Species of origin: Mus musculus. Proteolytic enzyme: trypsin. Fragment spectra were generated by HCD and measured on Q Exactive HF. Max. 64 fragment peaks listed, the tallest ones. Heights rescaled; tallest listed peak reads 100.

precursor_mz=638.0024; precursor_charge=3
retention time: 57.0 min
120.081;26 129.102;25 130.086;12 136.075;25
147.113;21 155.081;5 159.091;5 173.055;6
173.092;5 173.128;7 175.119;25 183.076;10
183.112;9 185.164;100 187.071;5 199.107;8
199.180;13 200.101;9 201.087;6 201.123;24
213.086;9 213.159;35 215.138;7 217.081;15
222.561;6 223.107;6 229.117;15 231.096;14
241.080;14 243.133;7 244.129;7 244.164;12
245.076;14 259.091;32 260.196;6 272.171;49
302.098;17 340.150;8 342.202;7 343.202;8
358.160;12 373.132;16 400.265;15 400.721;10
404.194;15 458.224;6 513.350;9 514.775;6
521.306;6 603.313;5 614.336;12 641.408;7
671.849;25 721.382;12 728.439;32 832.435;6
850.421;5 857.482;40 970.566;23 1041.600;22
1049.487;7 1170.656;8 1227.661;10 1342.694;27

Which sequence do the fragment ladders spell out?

Neutral precursor mass: 1910.985 Da, from m/z 638.0024 at charge 3+.

y ladder as read from the C-terminus, with water plus a proton (19.018) as the base:
y1 175.119: +156.101 = R
y2 272.171: +97.052 = P
y3 400.265: +128.094 = K
y4 513.350: +113.085 = L/I
y5 641.408: +128.058 = Q
y6 728.439: +87.031 = S
y7 857.482: +129.043 = E
y8 970.566: +113.084 = L/I
y9 1041.600: +71.034 = A
y10 1170.656: +129.056 = E
y11 1227.661: +57.005 = G
y12 1342.694: +115.033 = possibly D
Last y -> MH+ (whole peptide): 569.30 = an unresolved gap

Reading from the N-terminal end, the b series starts at a proton (1.007):
b2 213.159: +212.152 = tentatively L/I + V, order unknown
b3 342.202: +129.043 = E

b 342.202 plus y 1342.694 differs from the neutral mass plus two protons by 228.10 = tentatively D + L/I, or E + V, or M + P, or N + N, order unknown

That gives (212.152 Da)E(228.10 Da)(115.033 Da)GEALESQLKPR; these steps do not settle the rest. I and L are not distinguished.

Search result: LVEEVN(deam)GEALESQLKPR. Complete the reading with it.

212.152: LV, 212.152 by calculation
228.10: EV, 228.111 by calculation
115.033: N(deam), 115.027 by calculation
Whole peptide: calculated 1910.995 Da, measured 1910.985.

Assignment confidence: 0.99
Fragment matches:
ion	m/z
internal N(deam)G	173.055
internal EA-CO	173.092
y1	175.119
internal EA-H2O	183.076
a2	185.164
internal GE	187.071
internal EA	201.087
internal VE-CO	201.123
b2	213.159
internal LE-CO	215.138
internal ES	217.081
internal VE	229.117
internal EE-CO	231.096
internal EE-H2O	241.080
internal LE	243.133
internal EE	259.091
y2	272.171
internal N(deam)GE	302.098
internal VEE-H2O	340.150
b3	342.202
internal VEE	358.160
internal N(deam)GEA	373.132
y3	400.265
internal LESQ	458.224
y4	513.350
y9 2+	521.306
y11 2+	614.336
y5	641.408
y12 2+	671.849
y13 2+	721.382
y6	728.439
y15 2+	850.421
y7	857.482
y8	970.566
y9	1041.600
y10	1170.656
y11	1227.661
y12	1342.694